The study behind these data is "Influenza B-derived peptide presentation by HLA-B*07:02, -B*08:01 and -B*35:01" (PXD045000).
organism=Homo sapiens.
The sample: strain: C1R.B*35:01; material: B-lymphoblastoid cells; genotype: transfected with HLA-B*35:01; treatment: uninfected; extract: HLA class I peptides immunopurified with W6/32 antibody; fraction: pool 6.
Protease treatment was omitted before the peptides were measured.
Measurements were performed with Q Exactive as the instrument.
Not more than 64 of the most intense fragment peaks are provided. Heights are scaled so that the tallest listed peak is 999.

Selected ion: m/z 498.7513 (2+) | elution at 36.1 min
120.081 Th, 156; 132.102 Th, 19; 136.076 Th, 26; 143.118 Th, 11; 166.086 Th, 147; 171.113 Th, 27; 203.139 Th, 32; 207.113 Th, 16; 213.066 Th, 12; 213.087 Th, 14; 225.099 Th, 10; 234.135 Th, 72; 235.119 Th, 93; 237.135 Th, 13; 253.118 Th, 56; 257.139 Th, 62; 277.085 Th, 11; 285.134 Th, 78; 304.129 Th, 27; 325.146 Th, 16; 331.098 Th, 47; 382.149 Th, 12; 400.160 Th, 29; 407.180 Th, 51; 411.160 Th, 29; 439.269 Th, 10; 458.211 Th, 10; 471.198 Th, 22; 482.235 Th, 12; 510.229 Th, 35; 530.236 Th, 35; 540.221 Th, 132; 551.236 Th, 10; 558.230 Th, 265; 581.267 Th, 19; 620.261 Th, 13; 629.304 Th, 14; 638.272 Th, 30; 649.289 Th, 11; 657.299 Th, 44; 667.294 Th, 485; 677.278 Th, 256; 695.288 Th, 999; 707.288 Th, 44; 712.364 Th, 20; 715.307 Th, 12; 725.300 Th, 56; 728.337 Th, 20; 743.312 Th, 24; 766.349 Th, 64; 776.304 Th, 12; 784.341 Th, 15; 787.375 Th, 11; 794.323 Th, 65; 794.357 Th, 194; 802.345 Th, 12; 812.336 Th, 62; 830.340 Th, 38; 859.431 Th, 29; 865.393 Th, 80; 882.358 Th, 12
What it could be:
  HFDASHVAL: very high
Mods: none; Chemical formula: C45H65N13O13; Theoretical neutral mass: 995.4825 Da; Mass error: +5.6 ppm; Matched intensity: 71%; Bonds covered: 8 of 8; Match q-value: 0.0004; Protein: Acylamino-acid-releasing enzyme (APEH, P13798); Protein's organism: Homo sapiens; Residues the ladder does not order: none
Peak labels:
132.102 y1
203.139 y2
439.269 y4
712.364 y7
859.431 y8
285.134 b2
400.160 b3
471.198 b4
558.230 b5
695.288 b6
794.357 b7
865.393 b8
382.149 b3-18
540.221 b5-18
677.278 b6-18
257.139 a2
530.236 a5
667.294 a6
143.118 internal VA-28
171.113 internal VA
225.099 internal SH
237.135 internal HV
411.160 internal DASH
120.081 immonium F